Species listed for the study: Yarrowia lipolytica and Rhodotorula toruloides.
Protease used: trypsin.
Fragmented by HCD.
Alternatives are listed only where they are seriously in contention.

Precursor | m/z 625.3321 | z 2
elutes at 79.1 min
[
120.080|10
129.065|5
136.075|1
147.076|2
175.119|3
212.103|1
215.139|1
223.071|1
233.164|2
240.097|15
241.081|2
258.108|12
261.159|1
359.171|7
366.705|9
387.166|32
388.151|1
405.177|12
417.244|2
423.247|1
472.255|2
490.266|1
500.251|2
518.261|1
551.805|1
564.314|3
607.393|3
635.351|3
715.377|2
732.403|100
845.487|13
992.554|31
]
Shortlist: {"EQFLPAFLER": "tentative", "EQFLPAFIER": "tentative"}
Assignments (first sequence):
120.080 imm. F
175.119 y1
233.164 int FL-CO
240.097 b2-H2O
241.081 b2-NH3
258.108 b2
261.159 int FL
366.705 y6^2
387.166 b3-H2O
388.151 b3-NH3
405.177 b3
417.244 y3
423.247 y7^2
490.266 a4
500.251 b4-H2O
518.261 b4
551.805 y9-H2O^2
564.314 y4
635.351 y5
715.377 y6-NH3
732.403 y6
845.487 y7
992.554 y8